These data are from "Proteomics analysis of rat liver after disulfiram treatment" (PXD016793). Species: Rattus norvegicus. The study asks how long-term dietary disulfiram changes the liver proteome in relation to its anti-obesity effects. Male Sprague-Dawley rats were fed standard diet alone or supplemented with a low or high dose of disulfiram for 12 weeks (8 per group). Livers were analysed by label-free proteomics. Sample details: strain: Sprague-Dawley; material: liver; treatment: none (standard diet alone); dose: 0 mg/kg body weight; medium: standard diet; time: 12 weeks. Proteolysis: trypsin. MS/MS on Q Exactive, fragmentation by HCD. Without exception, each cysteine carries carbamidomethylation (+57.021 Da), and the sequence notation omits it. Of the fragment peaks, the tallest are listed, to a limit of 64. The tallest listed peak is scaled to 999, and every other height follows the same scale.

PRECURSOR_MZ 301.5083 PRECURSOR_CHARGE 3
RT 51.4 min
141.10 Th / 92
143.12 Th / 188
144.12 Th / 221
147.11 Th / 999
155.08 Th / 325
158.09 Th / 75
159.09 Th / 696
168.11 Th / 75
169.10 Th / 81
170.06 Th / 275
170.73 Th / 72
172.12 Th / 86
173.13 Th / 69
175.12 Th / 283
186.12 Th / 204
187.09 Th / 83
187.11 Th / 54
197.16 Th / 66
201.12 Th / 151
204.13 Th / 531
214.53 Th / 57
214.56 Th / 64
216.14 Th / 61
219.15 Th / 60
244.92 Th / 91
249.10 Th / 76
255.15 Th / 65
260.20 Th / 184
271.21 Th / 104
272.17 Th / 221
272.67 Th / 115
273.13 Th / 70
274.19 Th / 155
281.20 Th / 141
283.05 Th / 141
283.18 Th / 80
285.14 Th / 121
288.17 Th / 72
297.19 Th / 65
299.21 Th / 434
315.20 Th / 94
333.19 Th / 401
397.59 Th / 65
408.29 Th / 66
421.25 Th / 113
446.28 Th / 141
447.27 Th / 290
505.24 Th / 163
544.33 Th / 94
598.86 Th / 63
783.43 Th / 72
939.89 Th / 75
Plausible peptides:
1) KGIVGDWK, probability 0.95
Modifications: none | Monoisotopic mass: 901.5022 Da | Bond coverage: 5 of 7 | Order not shown by the fragments: K1-G2, G5-D6
Ion assignments:
147.11	y1
159.09	immonium W
299.21	b3
333.19	y2
186.12	b2
505.24	y4
281.20	b3-H2O
271.21	a3
141.10	b3-H2O(2+)
169.10	b2-NH3
168.11	b2-H2O